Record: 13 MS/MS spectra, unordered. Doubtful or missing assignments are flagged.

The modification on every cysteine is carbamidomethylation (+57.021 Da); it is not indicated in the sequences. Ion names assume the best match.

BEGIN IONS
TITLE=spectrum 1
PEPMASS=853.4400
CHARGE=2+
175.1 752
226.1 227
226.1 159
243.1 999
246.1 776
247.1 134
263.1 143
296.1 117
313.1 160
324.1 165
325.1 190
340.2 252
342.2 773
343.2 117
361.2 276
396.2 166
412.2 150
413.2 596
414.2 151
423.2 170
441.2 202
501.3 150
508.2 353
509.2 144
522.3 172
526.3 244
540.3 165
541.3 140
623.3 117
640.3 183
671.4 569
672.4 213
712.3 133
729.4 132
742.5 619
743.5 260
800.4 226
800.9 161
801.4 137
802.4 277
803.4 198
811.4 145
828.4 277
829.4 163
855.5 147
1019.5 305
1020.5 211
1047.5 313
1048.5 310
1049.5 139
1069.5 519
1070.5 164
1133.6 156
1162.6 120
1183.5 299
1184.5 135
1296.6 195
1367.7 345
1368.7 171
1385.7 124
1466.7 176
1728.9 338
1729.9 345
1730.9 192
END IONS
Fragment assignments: no ion series assigned
Proposed sequence: no reliable match

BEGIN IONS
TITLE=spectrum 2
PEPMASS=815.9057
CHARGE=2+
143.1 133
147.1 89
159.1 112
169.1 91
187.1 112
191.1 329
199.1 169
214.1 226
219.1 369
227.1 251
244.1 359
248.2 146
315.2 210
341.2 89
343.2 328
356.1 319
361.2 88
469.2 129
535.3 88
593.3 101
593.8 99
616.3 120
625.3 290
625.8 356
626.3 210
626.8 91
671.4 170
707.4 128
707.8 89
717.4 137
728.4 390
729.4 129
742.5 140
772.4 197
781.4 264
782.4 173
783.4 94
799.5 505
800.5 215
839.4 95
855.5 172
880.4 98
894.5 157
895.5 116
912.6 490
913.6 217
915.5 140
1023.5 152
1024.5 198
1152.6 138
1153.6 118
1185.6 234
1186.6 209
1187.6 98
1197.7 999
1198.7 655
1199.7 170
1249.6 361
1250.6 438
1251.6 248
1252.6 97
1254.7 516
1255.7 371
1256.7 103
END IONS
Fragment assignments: 244.1 is b2 +WG, 343.2 is b3 +V, 742.5 is b6 +FHN[+0.9840], 799.5 is b7 +G, 912.6 is b8 +L, 781.4 is b7-H2O, 894.5 is b8-H2O, 1023.5 is b9-NH3, 315.2 is a3, 800.5 is b7 isotope, 913.6 is b8 isotope
Proposed sequence: WGVFHN[+0.9840]GLKICEK[+42.0106], probability 60%; WGVFHN[+0.9840]GLK[+42.0106]ICEK, probability 35%
The fragments leave the site open.

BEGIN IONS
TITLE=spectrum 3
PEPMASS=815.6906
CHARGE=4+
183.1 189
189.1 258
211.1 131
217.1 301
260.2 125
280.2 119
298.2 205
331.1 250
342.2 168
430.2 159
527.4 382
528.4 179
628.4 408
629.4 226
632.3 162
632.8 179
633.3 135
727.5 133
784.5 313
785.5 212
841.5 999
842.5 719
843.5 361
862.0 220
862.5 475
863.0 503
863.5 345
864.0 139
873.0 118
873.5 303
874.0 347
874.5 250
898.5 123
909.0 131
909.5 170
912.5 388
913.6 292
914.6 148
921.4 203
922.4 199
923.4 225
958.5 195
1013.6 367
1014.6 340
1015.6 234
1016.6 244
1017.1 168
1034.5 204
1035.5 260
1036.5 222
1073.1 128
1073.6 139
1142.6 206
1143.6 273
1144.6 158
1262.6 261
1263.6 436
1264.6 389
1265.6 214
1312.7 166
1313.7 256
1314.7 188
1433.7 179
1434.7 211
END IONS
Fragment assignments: no ion series assigned
Proposed sequence: not identified

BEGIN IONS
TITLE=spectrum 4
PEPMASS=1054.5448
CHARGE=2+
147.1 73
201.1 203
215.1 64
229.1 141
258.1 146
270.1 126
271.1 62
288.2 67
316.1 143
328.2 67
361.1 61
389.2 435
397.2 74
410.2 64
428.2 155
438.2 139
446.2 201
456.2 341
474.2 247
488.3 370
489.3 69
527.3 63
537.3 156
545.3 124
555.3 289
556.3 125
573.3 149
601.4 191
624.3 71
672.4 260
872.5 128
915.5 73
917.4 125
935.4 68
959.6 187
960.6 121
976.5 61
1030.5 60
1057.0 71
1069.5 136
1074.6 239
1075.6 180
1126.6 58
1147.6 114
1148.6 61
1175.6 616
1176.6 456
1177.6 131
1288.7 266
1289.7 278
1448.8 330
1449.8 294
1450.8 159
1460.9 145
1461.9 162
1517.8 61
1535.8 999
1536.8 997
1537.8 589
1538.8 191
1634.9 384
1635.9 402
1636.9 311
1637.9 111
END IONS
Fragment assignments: no ion series assigned
Proposed sequence: none found

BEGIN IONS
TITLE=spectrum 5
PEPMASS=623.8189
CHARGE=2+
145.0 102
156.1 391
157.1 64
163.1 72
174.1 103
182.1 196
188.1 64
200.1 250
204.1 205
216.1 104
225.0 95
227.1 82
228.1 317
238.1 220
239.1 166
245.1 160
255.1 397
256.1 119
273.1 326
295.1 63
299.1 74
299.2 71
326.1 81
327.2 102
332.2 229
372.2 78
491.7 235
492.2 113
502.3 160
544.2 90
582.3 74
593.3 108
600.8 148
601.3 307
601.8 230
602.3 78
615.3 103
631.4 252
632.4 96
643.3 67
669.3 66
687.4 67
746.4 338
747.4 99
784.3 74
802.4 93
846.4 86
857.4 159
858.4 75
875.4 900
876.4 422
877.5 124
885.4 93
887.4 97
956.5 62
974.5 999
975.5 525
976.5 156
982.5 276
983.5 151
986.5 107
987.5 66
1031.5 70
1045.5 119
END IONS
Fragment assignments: no ion series assigned
Proposed sequence: no confident match

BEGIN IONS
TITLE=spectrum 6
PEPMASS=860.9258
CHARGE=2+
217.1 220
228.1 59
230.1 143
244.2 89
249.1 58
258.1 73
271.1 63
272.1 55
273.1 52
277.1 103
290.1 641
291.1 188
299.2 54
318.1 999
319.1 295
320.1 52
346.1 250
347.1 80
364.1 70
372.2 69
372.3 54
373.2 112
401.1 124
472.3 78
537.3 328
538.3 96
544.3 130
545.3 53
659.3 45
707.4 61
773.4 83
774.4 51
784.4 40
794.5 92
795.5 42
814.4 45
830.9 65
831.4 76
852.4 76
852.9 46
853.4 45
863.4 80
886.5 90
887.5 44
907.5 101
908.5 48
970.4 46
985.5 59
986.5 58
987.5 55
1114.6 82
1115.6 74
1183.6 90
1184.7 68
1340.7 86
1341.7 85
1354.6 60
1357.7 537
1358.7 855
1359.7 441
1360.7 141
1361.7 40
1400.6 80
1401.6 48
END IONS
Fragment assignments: no ion series assigned
Proposed sequence: no peptide assigned

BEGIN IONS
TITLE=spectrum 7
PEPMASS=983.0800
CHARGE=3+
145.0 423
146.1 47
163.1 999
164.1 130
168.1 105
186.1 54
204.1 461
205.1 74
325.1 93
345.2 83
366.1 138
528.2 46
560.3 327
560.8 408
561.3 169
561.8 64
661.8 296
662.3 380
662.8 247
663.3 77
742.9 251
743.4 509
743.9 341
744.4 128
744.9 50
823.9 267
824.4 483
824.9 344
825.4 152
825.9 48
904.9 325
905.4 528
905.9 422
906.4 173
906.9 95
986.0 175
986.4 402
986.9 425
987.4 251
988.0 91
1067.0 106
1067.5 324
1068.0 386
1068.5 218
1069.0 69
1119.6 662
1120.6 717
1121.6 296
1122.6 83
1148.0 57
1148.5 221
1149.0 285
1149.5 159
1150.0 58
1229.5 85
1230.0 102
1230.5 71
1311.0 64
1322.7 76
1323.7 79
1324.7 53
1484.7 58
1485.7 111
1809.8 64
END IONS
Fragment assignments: no ion series assigned
Proposed sequence: unassigned

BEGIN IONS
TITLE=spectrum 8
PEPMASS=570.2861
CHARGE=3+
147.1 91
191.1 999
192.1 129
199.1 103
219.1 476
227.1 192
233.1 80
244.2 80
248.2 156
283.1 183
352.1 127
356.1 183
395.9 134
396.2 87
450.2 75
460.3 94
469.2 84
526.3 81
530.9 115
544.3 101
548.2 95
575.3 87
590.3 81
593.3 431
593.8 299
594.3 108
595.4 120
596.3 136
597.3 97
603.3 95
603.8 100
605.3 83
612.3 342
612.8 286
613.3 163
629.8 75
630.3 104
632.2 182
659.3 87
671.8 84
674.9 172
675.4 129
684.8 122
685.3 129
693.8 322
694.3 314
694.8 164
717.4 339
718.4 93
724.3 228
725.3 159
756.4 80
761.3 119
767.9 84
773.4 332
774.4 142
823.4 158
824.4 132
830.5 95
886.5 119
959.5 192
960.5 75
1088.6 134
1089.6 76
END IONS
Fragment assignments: no ion series assigned
Proposed sequence: unidentified

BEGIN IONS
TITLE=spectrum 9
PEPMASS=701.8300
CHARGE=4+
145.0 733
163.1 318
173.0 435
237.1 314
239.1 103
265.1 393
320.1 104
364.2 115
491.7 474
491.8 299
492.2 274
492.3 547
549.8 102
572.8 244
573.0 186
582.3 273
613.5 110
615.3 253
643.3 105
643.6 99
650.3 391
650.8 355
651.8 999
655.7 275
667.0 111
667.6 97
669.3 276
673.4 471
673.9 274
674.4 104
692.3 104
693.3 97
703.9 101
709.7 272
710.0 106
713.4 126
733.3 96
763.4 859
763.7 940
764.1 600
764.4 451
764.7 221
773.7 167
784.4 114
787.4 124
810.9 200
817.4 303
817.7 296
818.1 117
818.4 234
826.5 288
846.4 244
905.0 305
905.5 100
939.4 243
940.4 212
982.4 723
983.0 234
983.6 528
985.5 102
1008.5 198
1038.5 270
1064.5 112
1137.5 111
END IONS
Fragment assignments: no ion series assigned
Proposed sequence: not identified

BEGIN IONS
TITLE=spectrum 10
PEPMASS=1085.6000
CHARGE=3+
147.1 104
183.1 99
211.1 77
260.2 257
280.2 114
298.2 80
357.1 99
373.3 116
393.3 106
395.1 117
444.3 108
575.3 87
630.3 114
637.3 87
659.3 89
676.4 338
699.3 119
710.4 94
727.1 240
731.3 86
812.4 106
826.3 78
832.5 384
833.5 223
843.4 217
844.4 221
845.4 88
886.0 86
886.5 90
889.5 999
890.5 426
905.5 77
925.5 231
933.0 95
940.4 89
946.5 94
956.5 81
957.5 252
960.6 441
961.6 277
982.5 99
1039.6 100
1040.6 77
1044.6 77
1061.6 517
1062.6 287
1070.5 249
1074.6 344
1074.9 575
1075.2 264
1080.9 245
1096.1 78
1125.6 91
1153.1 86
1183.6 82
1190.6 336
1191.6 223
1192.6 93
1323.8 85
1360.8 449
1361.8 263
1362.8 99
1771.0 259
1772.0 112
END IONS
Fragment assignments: no ion series assigned
Proposed sequence: no reliable match

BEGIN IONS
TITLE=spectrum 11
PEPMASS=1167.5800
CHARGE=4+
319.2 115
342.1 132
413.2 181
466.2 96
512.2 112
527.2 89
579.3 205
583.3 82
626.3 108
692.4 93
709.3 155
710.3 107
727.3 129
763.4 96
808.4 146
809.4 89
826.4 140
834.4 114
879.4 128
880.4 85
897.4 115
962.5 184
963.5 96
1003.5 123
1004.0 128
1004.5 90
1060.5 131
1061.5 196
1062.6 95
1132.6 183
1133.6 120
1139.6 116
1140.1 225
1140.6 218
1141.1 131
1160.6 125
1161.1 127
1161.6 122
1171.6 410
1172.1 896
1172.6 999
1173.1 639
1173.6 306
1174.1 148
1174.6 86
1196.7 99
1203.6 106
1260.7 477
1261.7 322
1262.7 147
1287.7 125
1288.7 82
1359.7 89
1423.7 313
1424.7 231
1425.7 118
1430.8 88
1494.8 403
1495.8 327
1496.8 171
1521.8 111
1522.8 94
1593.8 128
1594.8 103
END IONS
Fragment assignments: no ion series assigned
Proposed sequence: unknown

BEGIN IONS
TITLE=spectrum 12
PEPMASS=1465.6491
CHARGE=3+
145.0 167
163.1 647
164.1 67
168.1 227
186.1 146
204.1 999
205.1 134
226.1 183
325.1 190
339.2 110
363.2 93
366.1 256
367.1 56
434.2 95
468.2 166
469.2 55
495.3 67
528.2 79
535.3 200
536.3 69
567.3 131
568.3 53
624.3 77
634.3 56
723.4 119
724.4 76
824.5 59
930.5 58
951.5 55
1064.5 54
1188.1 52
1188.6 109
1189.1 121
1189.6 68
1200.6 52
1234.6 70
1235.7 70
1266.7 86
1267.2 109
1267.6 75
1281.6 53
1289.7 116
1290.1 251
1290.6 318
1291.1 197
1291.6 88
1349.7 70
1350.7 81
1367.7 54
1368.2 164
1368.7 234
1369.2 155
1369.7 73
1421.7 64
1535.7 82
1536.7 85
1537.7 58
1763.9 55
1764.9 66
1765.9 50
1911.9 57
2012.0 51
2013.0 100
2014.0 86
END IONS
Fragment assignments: no ion series assigned
Proposed sequence: unidentified

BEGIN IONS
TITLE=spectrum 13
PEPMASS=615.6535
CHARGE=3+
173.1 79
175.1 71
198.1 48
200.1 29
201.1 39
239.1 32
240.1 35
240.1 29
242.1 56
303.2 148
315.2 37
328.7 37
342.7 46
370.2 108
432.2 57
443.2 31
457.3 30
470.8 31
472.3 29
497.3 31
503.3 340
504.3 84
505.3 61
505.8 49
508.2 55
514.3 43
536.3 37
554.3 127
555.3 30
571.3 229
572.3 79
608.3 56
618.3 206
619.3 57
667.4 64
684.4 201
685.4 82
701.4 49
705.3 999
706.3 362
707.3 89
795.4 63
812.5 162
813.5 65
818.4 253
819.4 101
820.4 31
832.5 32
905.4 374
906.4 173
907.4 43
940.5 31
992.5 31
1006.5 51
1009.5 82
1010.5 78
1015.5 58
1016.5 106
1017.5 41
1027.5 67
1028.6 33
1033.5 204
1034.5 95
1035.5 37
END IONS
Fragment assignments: no ion series assigned
Proposed sequence: no confident match

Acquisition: The study examines post-translational modifications (phosphorylation, ubiquitination, acetylation) of recombinant Hsp70 proteins produced in different expression systems, and whether these modifications alter their functional properties. Purified proteins were separated by SDS-PAGE and gel sections were analysed by LC-MS/MS with an inclusion list of predicted modified peptides. The experiment used Q Exactive as its mass spectrometer. Fragments were measured at unit resolution, so match them within 0.5 m/z.